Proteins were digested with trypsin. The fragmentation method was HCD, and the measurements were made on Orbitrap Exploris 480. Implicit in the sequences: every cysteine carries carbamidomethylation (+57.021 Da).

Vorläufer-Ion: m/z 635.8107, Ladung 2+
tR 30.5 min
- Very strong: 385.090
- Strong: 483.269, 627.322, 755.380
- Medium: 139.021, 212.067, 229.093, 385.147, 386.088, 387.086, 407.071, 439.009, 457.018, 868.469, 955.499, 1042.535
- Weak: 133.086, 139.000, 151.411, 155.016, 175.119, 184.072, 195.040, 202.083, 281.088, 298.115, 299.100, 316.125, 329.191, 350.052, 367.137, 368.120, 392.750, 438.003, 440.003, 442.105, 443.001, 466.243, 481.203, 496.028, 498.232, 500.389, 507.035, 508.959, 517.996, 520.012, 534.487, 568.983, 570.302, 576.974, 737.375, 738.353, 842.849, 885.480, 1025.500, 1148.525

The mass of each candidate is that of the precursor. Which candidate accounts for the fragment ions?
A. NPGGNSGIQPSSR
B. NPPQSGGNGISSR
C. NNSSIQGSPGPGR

Answer: C, NNSSIQGSPGPGR. The matched b and y ions number 1 for A, 1 for B and 11 for C.

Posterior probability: 99%
Fragment annotation: 755.380 = y(8); 627.322 = y(7); 483.269 = y(5); 229.093 = b(2); 1042.535 = y(11); 955.499 = y(10); 385.147 = b(4)-18; 868.469 = y(9); 212.067 = b(2)-17; 184.072 = internal NS-18; 738.353 = y(8)-17; 570.302 = y(6); 316.125 = b(3); 299.100 = b(3)-17; 298.115 = b(3)-18; 498.232 = b(5)-18; 329.191 = y(3); 175.119 = y(1); 466.243 = y(5)-17; 737.375 = y(8)-18; 202.083 = internal NS; 1025.500 = y(11)-17